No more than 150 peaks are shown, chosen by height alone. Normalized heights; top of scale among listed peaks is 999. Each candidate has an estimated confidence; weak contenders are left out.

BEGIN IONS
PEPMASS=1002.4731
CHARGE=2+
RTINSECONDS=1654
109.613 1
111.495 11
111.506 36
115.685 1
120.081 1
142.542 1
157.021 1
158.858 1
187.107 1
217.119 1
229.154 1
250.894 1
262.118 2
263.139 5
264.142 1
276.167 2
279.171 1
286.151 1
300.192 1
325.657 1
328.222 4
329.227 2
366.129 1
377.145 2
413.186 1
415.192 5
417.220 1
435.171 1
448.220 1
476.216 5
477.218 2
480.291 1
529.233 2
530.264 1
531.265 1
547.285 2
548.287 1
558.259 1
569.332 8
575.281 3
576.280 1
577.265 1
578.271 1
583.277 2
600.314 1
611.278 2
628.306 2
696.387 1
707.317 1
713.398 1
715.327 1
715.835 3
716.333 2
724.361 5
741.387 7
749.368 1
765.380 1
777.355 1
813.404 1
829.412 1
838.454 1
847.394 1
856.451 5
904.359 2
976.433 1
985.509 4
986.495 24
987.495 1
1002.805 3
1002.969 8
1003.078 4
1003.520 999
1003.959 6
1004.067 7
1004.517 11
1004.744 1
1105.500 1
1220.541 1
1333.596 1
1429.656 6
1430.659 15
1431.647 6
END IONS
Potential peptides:
1. VDFNVPLDQEGNVADDTR | high, 90%
Modified residues: none
Precursor error: +4.2 ppm
Explained intensity: 2%
Backbone bonds with an ion: 6 of 17
Stretches of unproven order: V1-N4, P6-Q9, G11-V13, A14-D16, T17-R18
Interpreted peaks:
1429.66,y13
476.22,b4
575.28,b5
276.17,y2
477.22,b4 iso1
547.29,a5
715.33,y13++
187.11,a2
576.28,b5 iso1
448.22,a4
577.27,y5
120.08,imm. F
847.39,y8
578.27,y5 iso1
558.26,b5-NH3
976.43,y9
548.29,a5 iso1

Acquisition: Experimental condition: organism: Desulfofundulus kuznetsovii; strain: TPOSR; material: cells; genotype: wild type; treatment: electron donor: butanol; dose: 5 mM; medium: sulfate basal medium with cobalt and vitamin B12; time: mid-exponential phase; setting: 55 °C. The digesting enzyme was trypsin. Spectra were recorded on Orbitrap Exploris 480 using HCD fragmentation.